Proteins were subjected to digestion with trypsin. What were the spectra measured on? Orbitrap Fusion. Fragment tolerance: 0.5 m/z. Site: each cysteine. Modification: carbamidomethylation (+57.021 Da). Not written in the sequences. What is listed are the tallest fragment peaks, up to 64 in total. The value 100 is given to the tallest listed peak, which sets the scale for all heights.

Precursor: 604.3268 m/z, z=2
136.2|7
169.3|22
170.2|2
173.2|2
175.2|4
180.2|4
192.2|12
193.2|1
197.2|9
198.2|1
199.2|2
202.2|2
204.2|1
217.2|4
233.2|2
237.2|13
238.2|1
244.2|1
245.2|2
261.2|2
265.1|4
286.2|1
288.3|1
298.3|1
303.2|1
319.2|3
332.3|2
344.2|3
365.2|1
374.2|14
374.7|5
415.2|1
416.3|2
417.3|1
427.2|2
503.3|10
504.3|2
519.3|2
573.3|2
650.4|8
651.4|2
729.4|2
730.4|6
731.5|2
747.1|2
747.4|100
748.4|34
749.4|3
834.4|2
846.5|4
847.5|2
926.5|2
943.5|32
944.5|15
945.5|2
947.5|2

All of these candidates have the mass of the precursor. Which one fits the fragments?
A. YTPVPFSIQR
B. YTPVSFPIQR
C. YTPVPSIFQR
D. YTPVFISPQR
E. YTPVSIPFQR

Answer: A

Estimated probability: 99%
Ions assigned:
ion	m/z
y1	175.2
a2	237.2
b2	265.1
b3-18	344.2
y6^2	374.2
y4	503.3
y4 13C	504.3
y5	650.4
y5 13C	651.4
y6-17	730.4
y6-17 13C	731.5
y6	747.4
y6 13C	748.4
y7	846.5
y7 13C	847.5
y8	943.5
y8 13C	944.5